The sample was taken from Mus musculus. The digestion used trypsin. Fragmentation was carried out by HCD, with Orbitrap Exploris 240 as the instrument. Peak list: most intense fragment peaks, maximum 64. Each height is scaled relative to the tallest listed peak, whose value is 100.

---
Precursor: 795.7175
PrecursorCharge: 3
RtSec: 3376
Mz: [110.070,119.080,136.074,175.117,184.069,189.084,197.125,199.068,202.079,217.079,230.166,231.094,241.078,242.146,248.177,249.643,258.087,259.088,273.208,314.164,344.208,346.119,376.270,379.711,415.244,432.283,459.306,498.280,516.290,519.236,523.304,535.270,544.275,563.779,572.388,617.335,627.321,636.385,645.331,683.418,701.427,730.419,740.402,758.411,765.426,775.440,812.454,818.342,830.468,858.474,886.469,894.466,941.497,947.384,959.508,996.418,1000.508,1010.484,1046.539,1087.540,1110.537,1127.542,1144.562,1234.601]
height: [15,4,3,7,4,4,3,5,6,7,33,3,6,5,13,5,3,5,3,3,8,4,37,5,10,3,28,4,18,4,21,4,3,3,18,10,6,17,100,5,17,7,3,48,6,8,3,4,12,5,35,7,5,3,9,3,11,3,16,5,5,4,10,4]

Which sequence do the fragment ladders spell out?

The precursor sits at m/z 795.7175 with charge 3+, so the neutral mass is 2384.131 Da.

The y-ion series, read from the C-terminus, with a start of 19.018 (water plus a proton):
y1 376.270: +357.252 = K(+229.16)
y2 523.304: +147.034 = M(+15.99)
y3 636.385: +113.081 = L/I
y4 765.426: +129.041 = E
y5 894.466: +129.040 = E
y7 1110.537: +216.071 = a gap, perhaps D + T, or E + S
Spacing between the final y ion and MH+: 1274.60 = an unassigned stretch

From the N-terminus, the b series, with one proton (1.007) as its origin:
b1 344.208: +343.201 = N with the terminal +229.16
b2 415.244: +71.036 = A
b3 516.290: +101.046 = T
b4 645.331: +129.041 = E
b5 758.411: +113.080 = L/I
b6 886.469: +128.058 = Q
b7 1000.508: +114.039 = N
b8 1087.540: +87.032 = S
b9 1144.562: +57.022 = G

Between the cleavages of b 1144.562 and y 1110.537, by the precursor mass: 131.05 = M

Result: [TMT6plex]-NATELQNSGM<gap 216.071>EELM[Oxidation]K[TMT6plex], incomplete where a mass is shown. Each L may be isoleucine.

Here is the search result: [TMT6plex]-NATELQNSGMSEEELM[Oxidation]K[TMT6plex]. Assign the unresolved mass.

216.071 Da is SE, whose residues add up to 216.075.
Peptide mass: 2384.161 Da (calculated).

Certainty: confident
Peak assignments:
internal NS-18: 184.069
internal SE-28: 189.084
internal SE-18: 199.068
internal NS: 202.079
internal SE: 217.079
tag ion: 230.166
internal TE: 231.094
internal EE-18: 241.078
internal LQ: 242.146
internal EE: 259.088
b1: 344.208
internal SEE: 346.119
y1: 376.270
b2: 415.244
y2-64: 459.306
b3-18: 498.280
b3: 516.290
y2: 523.304
y3-64: 572.388
a4: 617.335
b4-18: 627.321
y3: 636.385
b4: 645.331
y4-64: 701.427
a5: 730.419
b5-18: 740.402
b5: 758.411
y4: 765.426
y5-64: 830.468
a6: 858.474
b6: 886.469
y5: 894.466
y6-64: 959.508
b7: 1000.508
y7-64: 1046.539
b8: 1087.540
y7: 1110.537
b9-17: 1127.542
b9: 1144.562
y9-64: 1234.601